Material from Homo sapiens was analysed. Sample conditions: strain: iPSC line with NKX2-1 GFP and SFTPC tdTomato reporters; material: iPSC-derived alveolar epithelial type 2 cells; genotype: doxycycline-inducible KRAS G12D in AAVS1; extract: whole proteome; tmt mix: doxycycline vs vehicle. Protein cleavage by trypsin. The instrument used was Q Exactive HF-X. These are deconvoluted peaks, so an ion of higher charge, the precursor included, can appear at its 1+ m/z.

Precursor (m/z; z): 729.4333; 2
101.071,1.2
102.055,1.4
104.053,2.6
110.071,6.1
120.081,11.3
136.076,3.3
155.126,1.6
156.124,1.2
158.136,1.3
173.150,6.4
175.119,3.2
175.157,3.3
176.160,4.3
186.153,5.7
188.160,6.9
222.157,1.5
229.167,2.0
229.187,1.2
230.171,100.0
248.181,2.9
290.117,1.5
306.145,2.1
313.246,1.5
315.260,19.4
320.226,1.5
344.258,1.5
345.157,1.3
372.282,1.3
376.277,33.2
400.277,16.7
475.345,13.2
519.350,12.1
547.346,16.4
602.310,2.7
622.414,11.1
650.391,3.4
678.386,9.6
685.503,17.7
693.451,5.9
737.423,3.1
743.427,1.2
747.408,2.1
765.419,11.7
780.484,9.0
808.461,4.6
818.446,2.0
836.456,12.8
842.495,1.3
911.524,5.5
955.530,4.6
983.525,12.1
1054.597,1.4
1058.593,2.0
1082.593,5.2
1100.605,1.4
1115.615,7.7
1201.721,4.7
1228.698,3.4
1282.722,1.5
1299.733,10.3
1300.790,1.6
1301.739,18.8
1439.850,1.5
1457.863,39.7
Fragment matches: 230.171 [tag ion], 1457.863 [parent], 376.277 [y1], 315.260 [a1], 400.277 [b2], 547.346 [b3], 475.345 [y2], 836.456 [b6], 519.350 [a3], 983.525 [b7], 765.419 [b5], 120.081 [immonium F], 622.414 [y3], 678.386 [b4], 780.484 [y5], 1115.615 [y8], 693.451 [y4], 911.524 [y6], 1082.593 [b8], 955.530 [a7], 808.461 [a6], 650.391 [a4], 737.423 [a5], 104.053 [immonium M], 747.408 [b5-18], 306.145 [int(SAF)], 818.446 [b6-18], 1058.593 [y7], 290.117 [int(MSA)], 1054.597 [a8], 372.282 [a2]
Leading candidate: [TMT6plex]-LGFMSAFVK[TMT6plex]
Conf.: near certain, 99%
Other candidates: n/a
Modified residues: a TMT 6/10/11-plex tag on the N-terminus and a TMT 6/10/11-plex tag on K9
Molecular formula: C64[13C]8H114N12[15N]2O15S
Mass error: +0.2 ppm
Intensity explained: 75%
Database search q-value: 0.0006
Source protein: Dihydrolipoyllysine-residue succinyltransferase component of 2-oxoglutarate dehydrogenase complex, mitochondrial (DLST, P36957)
Residues: 278-286
Protein's organism: Homo sapiens